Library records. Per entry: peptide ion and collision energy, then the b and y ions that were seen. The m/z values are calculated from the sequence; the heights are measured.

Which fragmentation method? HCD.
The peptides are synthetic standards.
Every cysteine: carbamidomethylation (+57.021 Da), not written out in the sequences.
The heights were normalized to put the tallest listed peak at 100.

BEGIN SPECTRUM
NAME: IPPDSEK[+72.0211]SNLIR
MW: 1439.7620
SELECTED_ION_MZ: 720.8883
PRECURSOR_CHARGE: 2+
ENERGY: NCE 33
mass/charge | Relative | label
--- | --- | ---
175.12 | 7 | y(1)
211.14 | 7 | b(2)
288.20 | 1 | y(2)
401.29 | 1 | y(3)
509.78 | 1 | y(8)^2+
515.33 | 1 | y(4)
520.75 | 1 | b(9)^2+
602.36 | 3 | y(5)
615.82 | 16 | y(10)^2+
664.35 | 100 | y(11)^2+
802.48 | 4 | y(6)
931.52 | 1 | y(7)
1018.55 | 9 | y(8)
1040.49 | 1 | b(9)
1133.58 | 6 | y(9)
1153.57 | 1 | b(10)
1230.63 | 54 | y(10)
1327.69 | 3 | y(11)
END SPECTRUM

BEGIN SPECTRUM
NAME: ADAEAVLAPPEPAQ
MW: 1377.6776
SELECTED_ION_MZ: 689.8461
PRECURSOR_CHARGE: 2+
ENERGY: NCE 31
mass/charge | Relative | label
--- | --- | ---
147.08 | 57 | y(1)
187.07 | 22 | b(2)
218.11 | 24 | y(2)
258.11 | 14 | b(3)
315.17 | 59 | y(3)
387.15 | 55 | b(4)
458.19 | 45 | b(5)
541.26 | 25 | y(5)
557.26 | 11 | b(6)
638.31 | 100 | y(6)
670.34 | 18 | b(7)
709.35 | 8 | y(7)
822.44 | 4 | y(8)
838.43 | 11 | b(9)
1064.53 | 1 | b(11)
1121.58 | 9 | y(11)
END SPECTRUM

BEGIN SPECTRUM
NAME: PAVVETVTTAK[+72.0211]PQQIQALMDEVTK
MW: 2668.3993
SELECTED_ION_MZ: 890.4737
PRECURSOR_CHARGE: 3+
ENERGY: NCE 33
mass/charge | Relative | label
--- | --- | ---
147.11 | 18 | y(1)
169.10 | 30 | b(2)
248.16 | 27 | y(2)
268.17 | 48 | b(3)
347.23 | 9 | y(3)
367.23 | 27 | b(4)
476.27 | 22 | y(4)
496.28 | 37 | b(5)
591.30 | 25 | y(5)
597.32 | 36 | b(6)
696.39 | 24 | b(7)
702.36 | 2 | y(12)^2+
722.34 | 40 | y(6)
750.89 | 59 | y(13)^2+
761.91 | 4 | b(14)^2+
797.44 | 17 | b(8)
835.42 | 39 | y(7)
850.95 | 13 | y(14)^2+
886.47 | 18 | y(15)^2+
898.49 | 7 | b(9)
906.46 | 65 | y(8)
969.53 | 17 | b(10)
1034.52 | 55 | y(9)
1147.60 | 61 | y(10)
1169.64 | 16 | b(11)
1275.66 | 61 | y(11)
1286.68 | 5 | y(23)^2+
1394.75 | 3 | b(13)
1403.72 | 8 | y(12)
1500.77 | 100 | y(13)
1700.89 | 5 | y(14)
END SPECTRUM

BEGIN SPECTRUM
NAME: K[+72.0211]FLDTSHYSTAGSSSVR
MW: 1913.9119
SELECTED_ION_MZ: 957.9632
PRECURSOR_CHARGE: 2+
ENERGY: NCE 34
mass/charge | Relative | label
--- | --- | ---
175.12 | 38 | y(1)
348.19 | 42 | b(2)
448.25 | 8 | y(4)
461.28 | 31 | b(3)
576.27 | 7 | b(9)^2+
576.28 | 7 | y(11)^2+
592.30 | 30 | y(6)
619.79 | 5 | y(12)^2+
663.34 | 20 | y(7)
670.32 | 11 | y(13)^2+
727.83 | 8 | y(14)^2+
764.38 | 23 | b(6)
764.39 | 23 | y(8)
784.37 | 16 | y(15)^2+
851.42 | 93 | y(9)
857.91 | 11 | y(16)^2+
901.44 | 15 | b(7)
1014.49 | 100 | y(10)
1064.50 | 10 | b(8)
1151.54 | 54 | b(9)
1151.54 | 54 | y(11)
1238.58 | 53 | y(12)
1339.62 | 37 | y(13)
1454.65 | 39 | y(14)
1567.73 | 19 | y(15)
END SPECTRUM

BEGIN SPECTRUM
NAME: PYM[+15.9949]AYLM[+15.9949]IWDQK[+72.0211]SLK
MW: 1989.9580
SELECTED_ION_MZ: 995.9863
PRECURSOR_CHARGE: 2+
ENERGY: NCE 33
mass/charge | Relative | label
--- | --- | ---
147.11 | 18 | y(1)
260.20 | 12 | y(2)
261.12 | 74 | b(2)
347.23 | 32 | y(3)
408.16 | 100 | b(3)
479.20 | 55 | b(4)
547.34 | 30 | y(4)
642.26 | 30 | b(5)
675.40 | 40 | y(5)
755.34 | 18 | b(6)
790.43 | 37 | y(6)
902.38 | 7 | b(7)
976.51 | 69 | y(7)
1015.46 | 8 | b(8)
1089.59 | 41 | y(8)
1236.63 | 24 | y(9)
1349.71 | 24 | y(10)
1512.78 | 13 | y(11)
1583.81 | 14 | y(12)
END SPECTRUM

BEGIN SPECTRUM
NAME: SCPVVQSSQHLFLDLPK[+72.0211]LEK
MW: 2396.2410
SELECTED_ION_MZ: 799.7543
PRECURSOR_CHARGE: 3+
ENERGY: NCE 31
mass/charge | Relative | label
--- | --- | ---
147.11 | 28 | y(1)
276.16 | 13 | y(2)
389.24 | 17 | y(3)
400.25 | 1 | y(6)^2+
589.36 | 7 | y(4)
686.41 | 68 | y(5)
712.91 | 1 | y(11)^2+
820.46 | 7 | y(13)^2+
863.97 | 19 | y(14)^2+
914.52 | 29 | y(7)
977.54 | 58 | y(16)^2+
1005.01 | 12 | b(17)^2+
1027.07 | 8 | y(17)^2+
1027.60 | 42 | y(8)
1061.55 | 4 | b(18)^2+
1075.60 | 100 | y(18)^2+
1174.67 | 41 | y(9)
1223.58 | 1 | b(11)
1287.76 | 18 | y(10)
1424.81 | 8 | y(11)
1552.87 | 1 | y(12)
1639.91 | 3 | y(13)
1726.94 | 1 | y(14)
END SPECTRUM

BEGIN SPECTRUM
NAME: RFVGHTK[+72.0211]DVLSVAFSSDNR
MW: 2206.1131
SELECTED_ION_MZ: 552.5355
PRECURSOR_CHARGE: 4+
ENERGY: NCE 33
mass/charge | Relative | label
--- | --- | ---
175.12 | 13 | y(1)
289.16 | 46 | y(2)
289.63 | 2 | y(5)^2+
299.17 | 2 | b(5)^2+
304.18 | 1 | b(2)
363.16 | 4 | y(6)^2+
404.19 | 7 | y(3)
438.24 | 4 | b(11)^3+
449.75 | 10 | b(7)^2+
460.27 | 3 | b(4)
491.22 | 31 | y(4)
507.26 | 100 | b(8)^2+
556.80 | 90 | b(9)^2+
578.25 | 83 | y(5)
597.33 | 11 | b(5)
613.34 | 41 | b(10)^2+
656.85 | 33 | b(11)^2+
698.37 | 8 | b(6)
706.39 | 4 | b(12)^2+
725.32 | 58 | y(6)
741.91 | 5 | b(13)^2+
796.36 | 28 | y(7)
898.49 | 2 | b(7)
1013.52 | 6 | b(8)
1112.58 | 5 | b(9)
1312.70 | 1 | b(11)
END SPECTRUM

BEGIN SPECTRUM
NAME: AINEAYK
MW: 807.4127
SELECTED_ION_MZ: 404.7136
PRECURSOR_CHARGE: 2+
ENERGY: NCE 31
mass/charge | Relative | label
--- | --- | ---
147.11 | 12 | y(1)
185.13 | 24 | b(2)
299.17 | 1 | b(3)
310.18 | 23 | y(2)
312.65 | 1 | y(5)^2+
369.20 | 4 | y(6)^2+
381.21 | 18 | y(3)
428.21 | 2 | b(4)
499.25 | 1 | b(5)
510.26 | 9 | y(4)
624.30 | 100 | y(5)
662.31 | 1 | b(6)
737.38 | 9 | y(6)
END SPECTRUM

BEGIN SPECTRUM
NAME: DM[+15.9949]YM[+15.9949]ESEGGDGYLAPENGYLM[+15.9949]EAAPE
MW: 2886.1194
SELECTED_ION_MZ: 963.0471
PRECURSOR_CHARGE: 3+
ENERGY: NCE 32
mass/charge | Relative | label
--- | --- | ---
148.06 | 3 | y(1)
245.11 | 100 | y(2)
263.07 | 2 | b(2)
316.15 | 8 | y(3)
426.13 | 2 | b(3)
573.17 | 3 | b(4)
702.21 | 4 | b(5)
776.35 | 2 | y(7)
789.24 | 1 | b(6)
918.29 | 1 | b(7)
939.41 | 1 | y(8)
1032.33 | 2 | b(9)
1147.36 | 1 | b(10)
1204.38 | 3 | b(11)
1239.52 | 1 | y(11)
1367.44 | 2 | b(12)
1407.61 | 1 | y(13)
1480.52 | 1 | b(13)
END SPECTRUM

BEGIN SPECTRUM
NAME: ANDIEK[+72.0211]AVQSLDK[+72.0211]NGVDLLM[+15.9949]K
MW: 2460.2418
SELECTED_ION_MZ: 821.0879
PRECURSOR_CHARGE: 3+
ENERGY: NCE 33
mass/charge | Relative | label
--- | --- | ---
147.11 | 40 | y(1)
186.09 | 31 | b(2)
294.15 | 69 | y(2)
301.11 | 100 | b(3)
372.18 | 11 | b(6)^2+
407.23 | 49 | y(3)
407.70 | 3 | b(7)^2+
414.20 | 26 | b(4)
457.23 | 3 | b(8)^2+
520.32 | 37 | y(4)
543.24 | 18 | b(5)
553.30 | 8 | y(9)^2+
635.34 | 64 | y(5)
667.36 | 3 | y(11)^2+
734.41 | 16 | y(6)
743.36 | 36 | b(6)
774.90 | 3 | y(13)^2+
791.43 | 72 | y(7)
814.39 | 54 | b(7)
824.43 | 8 | y(14)^2+
905.48 | 67 | y(8)
913.46 | 26 | b(8)
1105.59 | 27 | y(9)
1128.55 | 9 | b(10)
1138.59 | 4 | y(19)^2+
1220.62 | 46 | y(10)
1333.70 | 12 | y(11)
1420.74 | 22 | y(12)
1548.79 | 3 | y(13)
END SPECTRUM

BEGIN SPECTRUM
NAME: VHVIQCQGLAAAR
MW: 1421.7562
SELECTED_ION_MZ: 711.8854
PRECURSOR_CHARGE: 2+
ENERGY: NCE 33
mass/charge | Relative | label
--- | --- | ---
175.12 | 10 | y(1)
237.13 | 100 | b(2)
336.20 | 60 | b(3)
449.29 | 5 | b(4)
558.34 | 4 | y(6)
662.35 | 22 | y(12)^2+
686.39 | 10 | y(7)
846.43 | 20 | y(8)
974.48 | 50 | y(9)
1087.57 | 80 | y(10)
1186.64 | 74 | y(11)
END SPECTRUM